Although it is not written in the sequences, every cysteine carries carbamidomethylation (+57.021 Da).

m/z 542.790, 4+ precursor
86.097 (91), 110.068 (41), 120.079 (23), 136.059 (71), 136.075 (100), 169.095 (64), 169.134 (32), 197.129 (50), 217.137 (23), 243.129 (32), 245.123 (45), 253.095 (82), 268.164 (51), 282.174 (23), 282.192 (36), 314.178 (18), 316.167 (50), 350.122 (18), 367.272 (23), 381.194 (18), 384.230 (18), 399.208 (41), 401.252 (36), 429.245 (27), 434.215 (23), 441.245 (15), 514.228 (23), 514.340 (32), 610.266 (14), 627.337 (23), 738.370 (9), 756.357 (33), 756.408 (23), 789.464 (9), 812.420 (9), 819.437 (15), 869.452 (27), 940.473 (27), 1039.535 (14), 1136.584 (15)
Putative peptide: FPAIIYGGAAAPVAIELDHDK
Probability: 0.90
Modifications: none | Calculated monoisotopic mass: 2167.1314 Da | Explained intensity: 46% | Source protein: Large ribosomal subunit protein bL25 (rplY, A6TBR5) | Measured neutral mass: 2167.131 Da | Order taken from the database: F1-A3, I5-G8, E16-L17, D18-K21
Assigned peaks:
86.097 91 immonium L/I
110.068 41 immonium H
120.079 23 immonium F
136.059 71 unknown
136.075 100 immonium Y
169.095 64 unknown
169.134 32 unknown
197.129 50 unknown
217.137 23 a2
243.129 32 unknown
245.123 45 unknown
253.095 82 unknown
268.164 51 int APV
282.174 23 unknown
282.192 36 unknown
314.178 18 unknown
316.167 50 b3
350.122 18 unknown
367.272 23 unknown
381.194 18 y3-H2O
384.230 18 unknown
399.208 41 unknown
401.252 36 a4
429.245 27 b4
434.215 23 unknown
441.245 15 unknown
514.228 23 y4
514.340 32 unknown
610.266 14 unknown
627.337 23 unknown
738.370 9 unknown
756.357 33 y6
756.408 23 unknown
789.464 9 unknown
812.420 9 unknown
819.437 15 b8
869.452 27 y7
940.473 27 y8
1039.535 14 y9
1136.584 15 y10

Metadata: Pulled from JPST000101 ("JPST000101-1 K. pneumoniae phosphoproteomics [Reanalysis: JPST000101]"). Sample source (organism): Klebsiella pneumoniae. Phosphoproteomics of bacteria using a phosphopeptide enrichment protocol designed to identify over 1000 phosphopeptides from a single bacterial sample, used to define serine/threonine phosphorylation motifs. Conditions of this sample: extract: phosphopeptide enrichment. Digestion protease: trypsin. The instrument was TripleTOF 5600.